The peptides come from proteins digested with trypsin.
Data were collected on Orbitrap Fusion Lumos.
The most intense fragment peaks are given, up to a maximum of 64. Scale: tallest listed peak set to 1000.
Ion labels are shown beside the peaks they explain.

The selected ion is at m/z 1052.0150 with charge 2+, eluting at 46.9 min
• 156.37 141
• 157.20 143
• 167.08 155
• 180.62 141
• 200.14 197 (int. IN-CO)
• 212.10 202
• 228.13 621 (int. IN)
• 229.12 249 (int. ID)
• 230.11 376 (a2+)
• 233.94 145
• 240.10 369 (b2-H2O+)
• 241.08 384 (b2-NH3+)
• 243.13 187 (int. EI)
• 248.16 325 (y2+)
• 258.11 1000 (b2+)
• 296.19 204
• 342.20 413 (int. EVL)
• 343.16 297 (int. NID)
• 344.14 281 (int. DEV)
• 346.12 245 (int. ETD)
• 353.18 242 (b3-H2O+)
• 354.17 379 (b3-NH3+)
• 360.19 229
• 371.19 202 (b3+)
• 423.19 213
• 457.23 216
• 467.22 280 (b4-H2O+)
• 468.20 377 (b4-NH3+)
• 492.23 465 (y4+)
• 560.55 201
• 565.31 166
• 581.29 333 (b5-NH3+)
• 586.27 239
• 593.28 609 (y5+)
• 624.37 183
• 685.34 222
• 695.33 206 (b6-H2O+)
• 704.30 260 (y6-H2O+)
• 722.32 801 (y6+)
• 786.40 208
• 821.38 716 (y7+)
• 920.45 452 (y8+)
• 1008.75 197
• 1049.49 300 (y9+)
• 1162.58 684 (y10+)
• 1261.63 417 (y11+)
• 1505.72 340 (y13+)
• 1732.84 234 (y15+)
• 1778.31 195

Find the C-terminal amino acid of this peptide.
Residue: lysine (K).

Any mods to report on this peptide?
Negative.

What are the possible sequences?
QEINIDEVLEVVETDETK
Reliability: 99%